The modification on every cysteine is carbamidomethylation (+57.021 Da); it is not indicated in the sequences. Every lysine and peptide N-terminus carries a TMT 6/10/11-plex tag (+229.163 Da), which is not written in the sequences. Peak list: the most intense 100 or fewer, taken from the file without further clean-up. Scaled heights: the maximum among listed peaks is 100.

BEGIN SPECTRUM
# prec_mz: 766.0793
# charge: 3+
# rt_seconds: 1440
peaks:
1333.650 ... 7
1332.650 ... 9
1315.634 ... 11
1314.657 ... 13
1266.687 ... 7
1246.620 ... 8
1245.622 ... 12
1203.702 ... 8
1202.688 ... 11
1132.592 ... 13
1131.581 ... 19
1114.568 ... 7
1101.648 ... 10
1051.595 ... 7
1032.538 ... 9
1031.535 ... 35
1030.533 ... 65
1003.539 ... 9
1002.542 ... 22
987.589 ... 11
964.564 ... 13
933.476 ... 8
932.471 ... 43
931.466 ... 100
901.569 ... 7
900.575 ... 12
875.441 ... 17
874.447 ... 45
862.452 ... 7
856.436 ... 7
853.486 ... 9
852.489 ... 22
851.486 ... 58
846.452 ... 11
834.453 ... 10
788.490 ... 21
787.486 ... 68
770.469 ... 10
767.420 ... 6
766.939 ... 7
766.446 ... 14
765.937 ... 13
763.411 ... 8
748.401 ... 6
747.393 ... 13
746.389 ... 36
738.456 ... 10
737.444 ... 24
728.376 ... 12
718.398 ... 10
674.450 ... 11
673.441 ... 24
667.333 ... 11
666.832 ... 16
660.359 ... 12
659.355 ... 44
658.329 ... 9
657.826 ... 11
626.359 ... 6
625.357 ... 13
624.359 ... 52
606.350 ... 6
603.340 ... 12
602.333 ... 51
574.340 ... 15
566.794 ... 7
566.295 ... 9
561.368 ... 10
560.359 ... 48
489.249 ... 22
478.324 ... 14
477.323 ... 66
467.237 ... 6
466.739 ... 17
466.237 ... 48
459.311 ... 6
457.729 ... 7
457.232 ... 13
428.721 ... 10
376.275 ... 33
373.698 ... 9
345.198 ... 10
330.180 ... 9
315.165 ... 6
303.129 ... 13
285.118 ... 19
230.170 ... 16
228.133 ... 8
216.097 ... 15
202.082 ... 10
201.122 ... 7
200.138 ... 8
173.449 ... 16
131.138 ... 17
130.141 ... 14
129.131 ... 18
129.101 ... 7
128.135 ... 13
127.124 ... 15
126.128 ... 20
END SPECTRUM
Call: DSGIGSQGVTNSINLM[Oxidation]TK (prob. 99%)
Chemical formula: C90[13C]8H168N24[15N]2O34S | Calculated mass: 2295.2146 Da | Intensity explained: 81% | Bond coverage: 16 of 17 | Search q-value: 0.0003 | Measured neutral mass: 2295.216 Da
Peak identities: 126.128 -> reporter ion, 127.124 -> reporter ion, 128.135 -> reporter ion, 129.131 -> reporter ion, 130.141 -> reporter ion, 131.138 -> reporter ion, 200.138 -> int IN-CO, 201.122 -> int VT, 202.082 -> int NS, 216.097 -> int SQ, 228.133 -> int IN, 230.170 -> cleaved tag, 285.118 -> int TNS-H2O, 303.129 -> int TNS, 315.165 -> int VTN, 345.198 -> b1, 376.275 -> y1, 459.311 -> y2-H2O, 477.323 -> y2, 478.324 -> y2 13C, 489.249 -> b3, 560.359 -> y3-CH4SO, 574.340 -> a4, 602.333 -> b4, 603.340 -> b4 13C, 606.350 -> y3-H2O, 624.359 -> y3, 625.357 -> y3 13C, 626.359 -> y3 13C2, 659.355 -> b5, 660.359 -> b5 13C, 673.441 -> y4-CH4SO, 674.450 -> y4-CH4SO 13C, 728.376 -> b6-H2O, 737.444 -> y4, 746.389 -> b6, 747.393 -> b6 13C, 748.401 -> b6 13C2, 787.486 -> y5-CH4SO, 788.490 -> y5-CH4SO 13C, 834.453 -> y5-NH3, 846.452 -> a7, 851.486 -> y5, 852.489 -> y5 13C, 853.486 -> y5 13C2, 856.436 -> b7-H2O, 874.447 -> b7, 900.575 -> y6-CH4SO, 931.466 -> b8, 932.471 -> b8 13C, 933.476 -> b8 13C2, 964.564 -> y6, 1002.542 -> a9, 1003.539 -> a9 13C, 1030.533 -> b9, 1031.535 -> b9 13C, 1032.538 -> b9 13C2, 1051.595 -> y7, 1101.648 -> y8-CH4SO, 1114.568 -> b10-NH3, 1131.581 -> b10, 1132.592 -> b10 13C, 1202.688 -> y9-CH4SO, 1203.702 -> y9-CH4SO 13C, 1245.622 -> b11, 1246.620 -> b11 13C, 1266.687 -> y9, 1314.657 -> b12-H2O, 1315.634 -> b12-NH3, 1332.650 -> b12, 1333.650 -> b12 13C

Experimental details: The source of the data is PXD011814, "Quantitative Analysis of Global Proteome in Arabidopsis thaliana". The sample was prepared from Arabidopsis thaliana. The sample: material: seedling. Digestion of the proteins employed trypsin. MS2 spectra: HCD, acquired on Q Exactive.